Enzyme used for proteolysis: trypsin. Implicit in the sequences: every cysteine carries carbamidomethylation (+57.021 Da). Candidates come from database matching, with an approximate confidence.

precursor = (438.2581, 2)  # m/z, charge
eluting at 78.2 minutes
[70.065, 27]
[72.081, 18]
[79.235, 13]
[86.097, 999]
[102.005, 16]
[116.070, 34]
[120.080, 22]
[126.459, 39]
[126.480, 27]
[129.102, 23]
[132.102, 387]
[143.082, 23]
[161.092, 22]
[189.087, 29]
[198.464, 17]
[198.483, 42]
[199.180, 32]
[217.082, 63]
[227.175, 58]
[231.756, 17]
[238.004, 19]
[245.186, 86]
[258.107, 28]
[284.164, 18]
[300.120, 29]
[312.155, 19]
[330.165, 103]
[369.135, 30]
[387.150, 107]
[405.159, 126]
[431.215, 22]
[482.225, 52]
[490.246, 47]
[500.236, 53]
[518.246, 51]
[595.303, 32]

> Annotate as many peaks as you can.
132.102 -> y1 | 245.186 -> y2 | 189.087 -> b2 | 405.159 -> b4 | 518.246 -> b5 | 227.175 -> y2-H2O | 258.107 -> b3-H2O | 387.150 -> b4-H2O | 500.236 -> b5-H2O | 161.092 -> a2 | 217.082 -> internal-SE | 312.155 -> internal-SEI-H2O | 330.165 -> internal-SEI | 431.215 -> internal-TSEI | 86.097 -> imm(L/I)

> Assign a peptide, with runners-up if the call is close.
STSEILLL, high, 98%